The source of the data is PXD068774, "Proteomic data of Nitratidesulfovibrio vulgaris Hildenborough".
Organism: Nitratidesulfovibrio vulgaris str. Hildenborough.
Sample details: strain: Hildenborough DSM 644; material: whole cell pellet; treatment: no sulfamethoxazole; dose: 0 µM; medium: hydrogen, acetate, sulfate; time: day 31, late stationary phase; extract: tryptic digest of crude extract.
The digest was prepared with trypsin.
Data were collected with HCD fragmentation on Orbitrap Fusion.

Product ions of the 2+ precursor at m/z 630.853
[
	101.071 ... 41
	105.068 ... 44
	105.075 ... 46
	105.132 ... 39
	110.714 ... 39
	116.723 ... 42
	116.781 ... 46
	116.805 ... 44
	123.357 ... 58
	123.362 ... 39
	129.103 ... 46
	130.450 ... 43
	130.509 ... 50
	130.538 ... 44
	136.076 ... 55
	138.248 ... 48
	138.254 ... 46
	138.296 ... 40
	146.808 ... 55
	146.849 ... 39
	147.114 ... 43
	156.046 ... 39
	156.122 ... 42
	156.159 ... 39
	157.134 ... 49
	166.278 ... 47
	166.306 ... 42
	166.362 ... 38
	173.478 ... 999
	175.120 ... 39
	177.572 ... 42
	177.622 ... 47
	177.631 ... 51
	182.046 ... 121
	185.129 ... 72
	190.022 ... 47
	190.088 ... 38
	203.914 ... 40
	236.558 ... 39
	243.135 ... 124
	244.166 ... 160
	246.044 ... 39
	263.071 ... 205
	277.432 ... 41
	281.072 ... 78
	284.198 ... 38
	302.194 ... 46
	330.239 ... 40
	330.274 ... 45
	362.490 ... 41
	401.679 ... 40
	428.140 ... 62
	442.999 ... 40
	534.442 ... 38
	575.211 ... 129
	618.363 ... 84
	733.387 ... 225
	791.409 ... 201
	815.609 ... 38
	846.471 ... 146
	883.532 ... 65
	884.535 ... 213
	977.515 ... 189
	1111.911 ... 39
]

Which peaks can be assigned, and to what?
733.387 y7, 977.515 y9, 846.471 y8, 618.363 y6, 185.129 b2, 157.134 a2, 175.120 y1, 284.198 b3

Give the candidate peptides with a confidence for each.
ALVMLDASALTR (0.99)

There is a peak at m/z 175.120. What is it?
The ion at m/z 175.120 is y1, corresponding to the last residue (R), charge 1+.